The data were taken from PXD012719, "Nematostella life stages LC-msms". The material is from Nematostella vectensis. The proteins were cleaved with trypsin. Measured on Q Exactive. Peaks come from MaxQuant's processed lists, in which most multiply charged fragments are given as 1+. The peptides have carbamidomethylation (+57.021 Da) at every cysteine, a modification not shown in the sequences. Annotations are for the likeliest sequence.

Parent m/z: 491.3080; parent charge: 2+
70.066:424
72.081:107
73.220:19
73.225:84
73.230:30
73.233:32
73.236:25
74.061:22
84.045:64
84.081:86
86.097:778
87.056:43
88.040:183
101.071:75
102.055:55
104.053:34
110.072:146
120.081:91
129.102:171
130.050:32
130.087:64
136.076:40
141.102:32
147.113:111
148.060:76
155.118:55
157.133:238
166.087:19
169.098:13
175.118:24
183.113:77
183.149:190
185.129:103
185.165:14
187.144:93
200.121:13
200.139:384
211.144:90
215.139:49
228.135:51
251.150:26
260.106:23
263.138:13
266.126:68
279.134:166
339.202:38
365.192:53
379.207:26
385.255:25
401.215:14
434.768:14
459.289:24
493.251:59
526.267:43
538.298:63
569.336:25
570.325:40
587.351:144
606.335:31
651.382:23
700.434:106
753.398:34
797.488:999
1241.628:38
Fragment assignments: 147.11 y1, 459.29 y4, 587.35 y5, 700.43 y6, 797.49 y7, 434.77 y8++, 185.13 b2, 651.38 b6, 129.10 y1-H2O, 130.09 y1-NH3, 570.33 y5-NH3, 157.13 a2, 141.10 internal-AP-CO, 169.10 internal-AP, 183.15 internal-PL-CO, 211.14 internal-PL, 339.20 internal-PLQ, 538.30 internal-PLQQA, 70.07 imm(P), 84.05 imm(Q-NH3), 84.08 imm(K-NH3), 86.10 imm(L/I), 101.07 imm(Q)
Best match: LAPLQQALK
Posterior probability: 99%
Molecular formula: C45H80N12O12
Precursor error: -0.4 ppm
Explained intensity: 61%
Cleavages seen: 7 of 8
Protein match: Uncharacterized protein (NEMVEDRAFT_v1g240030, A7RQV5)
Protein positions: 210-218
Neutral mass: 980.601 Da
Order not fixed by the main ion series: A7-L8